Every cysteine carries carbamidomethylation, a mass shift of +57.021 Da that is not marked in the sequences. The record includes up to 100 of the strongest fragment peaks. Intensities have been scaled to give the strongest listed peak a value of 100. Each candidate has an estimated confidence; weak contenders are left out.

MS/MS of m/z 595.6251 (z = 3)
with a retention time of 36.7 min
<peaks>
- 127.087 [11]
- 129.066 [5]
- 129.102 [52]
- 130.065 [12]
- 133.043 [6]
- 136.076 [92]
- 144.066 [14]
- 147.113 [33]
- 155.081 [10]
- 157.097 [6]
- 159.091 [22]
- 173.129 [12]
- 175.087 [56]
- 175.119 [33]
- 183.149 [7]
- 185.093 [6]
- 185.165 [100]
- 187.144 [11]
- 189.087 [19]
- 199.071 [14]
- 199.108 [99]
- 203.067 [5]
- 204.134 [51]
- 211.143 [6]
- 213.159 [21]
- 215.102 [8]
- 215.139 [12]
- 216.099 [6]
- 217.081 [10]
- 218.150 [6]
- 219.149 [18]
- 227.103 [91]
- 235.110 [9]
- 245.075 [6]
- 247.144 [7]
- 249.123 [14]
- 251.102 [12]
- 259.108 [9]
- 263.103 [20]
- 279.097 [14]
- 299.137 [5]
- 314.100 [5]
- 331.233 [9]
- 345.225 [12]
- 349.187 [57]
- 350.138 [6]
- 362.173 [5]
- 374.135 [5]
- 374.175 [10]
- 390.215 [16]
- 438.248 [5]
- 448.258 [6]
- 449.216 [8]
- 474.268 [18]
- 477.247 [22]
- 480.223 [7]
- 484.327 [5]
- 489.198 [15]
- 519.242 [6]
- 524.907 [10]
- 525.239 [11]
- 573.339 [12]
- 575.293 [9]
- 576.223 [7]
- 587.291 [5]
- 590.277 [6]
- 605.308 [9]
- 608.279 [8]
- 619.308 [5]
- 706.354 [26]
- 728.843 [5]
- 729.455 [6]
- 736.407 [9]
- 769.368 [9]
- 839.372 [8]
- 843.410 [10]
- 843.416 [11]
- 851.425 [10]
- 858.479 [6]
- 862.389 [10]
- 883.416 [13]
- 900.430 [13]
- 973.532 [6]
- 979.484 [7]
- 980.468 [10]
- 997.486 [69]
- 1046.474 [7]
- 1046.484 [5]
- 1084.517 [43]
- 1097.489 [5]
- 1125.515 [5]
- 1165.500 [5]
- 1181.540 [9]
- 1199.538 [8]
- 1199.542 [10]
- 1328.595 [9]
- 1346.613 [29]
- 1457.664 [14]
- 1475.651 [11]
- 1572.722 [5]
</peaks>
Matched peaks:
147.113 → y1+
204.134 → y2+
390.215 → y3+
477.247 → y4+
605.308 → y5+
706.354 → y6+
843.410 → y7+
900.430 → y8+
997.486 → y9+
1084.517 → y10+
1199.542 → y11+
1346.613 → y12+
1475.651 → y13+
1572.722 → y14+
524.907 → y14+++
213.159 → b2+
129.102 → y1-H2O+
587.291 → y5-H2O+
883.416 → y8-NH3+
979.484 → y9-H2O+
980.468 → y9-NH3+
1181.540 → y11-H2O+
1328.595 → y12-H2O+
1457.664 → y13-H2O+
185.165 → a2+
489.198 → internal PEFD
608.279 → internal PGHTQS
159.091 → imm(W)
525.239 → y14+++ 13C
Suggested sequence: VIPEFDSPGHTQSWGK
Match confidence: firm
Not ruled out: none close
Modifications: none
Elemental formula: C81H117N21O25
Precursor error: +0.3 ppm
Matched intensity: 40%
Neutral mass: 1783.853 Da
Residues whose order the peaks leave open: V1-I2

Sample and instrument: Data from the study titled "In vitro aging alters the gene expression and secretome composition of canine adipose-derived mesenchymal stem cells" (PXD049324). The biological material was derived from Canis lupus familiaris. 48 h serum-free DMEM conditioned medium; TCA/deoxycholate precipitation, DTT/IAA, trypsin digestion; EASY-nLC 1200 C18 2 h gradient; Q Exactive Plus DDA top-12. The enzyme used for digestion was trypsin. The measurements were made on Q Exactive Plus.